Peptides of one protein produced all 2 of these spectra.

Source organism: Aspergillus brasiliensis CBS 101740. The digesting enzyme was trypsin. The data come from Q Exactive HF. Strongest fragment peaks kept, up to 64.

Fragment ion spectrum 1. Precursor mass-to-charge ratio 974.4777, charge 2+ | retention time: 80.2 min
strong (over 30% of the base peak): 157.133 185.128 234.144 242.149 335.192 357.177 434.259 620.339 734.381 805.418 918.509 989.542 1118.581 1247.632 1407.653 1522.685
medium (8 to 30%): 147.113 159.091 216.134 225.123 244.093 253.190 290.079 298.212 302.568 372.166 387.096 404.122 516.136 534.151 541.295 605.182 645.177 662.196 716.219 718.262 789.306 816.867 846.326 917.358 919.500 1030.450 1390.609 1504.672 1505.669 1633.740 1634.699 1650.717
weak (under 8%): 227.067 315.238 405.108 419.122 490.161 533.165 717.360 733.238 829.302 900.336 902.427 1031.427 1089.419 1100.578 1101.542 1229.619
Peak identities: y1 +K (147.113), y2 +S (234.144), y3 +T (335.192), y4 +V (434.259), y5 +W (620.339), y6 +N (734.381), y7 +A (805.418), y8 +L (918.509), y9 +A (989.542), y10 +E (1118.581), y11 +E (1247.632), y12 +C[Carbamidomethyl] (1407.653), y13 +D (1522.685), b2 +AI (185.128), b3 +I (298.212), b5 +QD (541.295), b9 (1030.450), y2-H2O (216.134), y6-NH3 (717.360), y10-H2O (1100.578), y11-H2O (1229.619), y13-H2O (1504.672), y14-H2O++ (816.867), a2 (157.133), int IQ (242.149), int QD (244.093), int C[Carbamidomethyl]E (290.079), int IQD (357.177), int ANW (372.166), int DC[Carbamidomethyl]E-H2O (387.096), int QDC[Carbamidomethyl] (404.122), int DC[Carbamidomethyl]E (405.108), int C[Carbamidomethyl]EE (419.122), int C[Carbamidomethyl]EEA (490.161), int QDC[Carbamidomethyl]E (533.165), int DC[Carbamidomethyl]EE (534.151), imm(W) (159.091), y13-H2O iso1 (1505.669)
Possible peptides:
1. AIIQDC[Carbamidomethyl]EEALANWVTSK - 0.99

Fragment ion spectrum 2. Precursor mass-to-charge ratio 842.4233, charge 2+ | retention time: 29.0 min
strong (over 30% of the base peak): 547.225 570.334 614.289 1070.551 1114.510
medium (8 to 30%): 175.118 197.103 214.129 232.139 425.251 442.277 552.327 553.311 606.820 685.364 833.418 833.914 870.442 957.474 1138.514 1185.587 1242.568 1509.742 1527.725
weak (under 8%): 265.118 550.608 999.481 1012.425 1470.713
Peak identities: y1 +R (175.118), y2 +G (232.139), y4 +PL (442.277), y5 +Q (570.334), y6 +D (685.364), y8 +GQ (870.442), y9 +S (957.474), y10 +L (1070.551), y11 +D (1185.587), y14 +EGV (1470.713), b2 +GR (214.129), b6 (614.289), b10 (999.481), b11 +D (1114.510), b12 +Q (1242.568), b15 +PLG (1509.742), y4-NH3 (425.251), y5-NH3 (553.311), b2-NH3 (197.103), parent-H2O++ (833.418), parent-NH3++ (833.914)
Possible peptides:
1. GREGVDLSGQDQPLGR - 0.99

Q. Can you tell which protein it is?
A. Sphingolipid long chain base-responsive protein PIL1 (ASPBRDRAFT_673367, A0A1L9UMG1).

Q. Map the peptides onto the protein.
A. AIIQDCEEALANWVTSK (250-266), GREGVDLSGQDQPLGR (290-305).

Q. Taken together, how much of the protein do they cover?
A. 33 of the 349 residues, or 9%.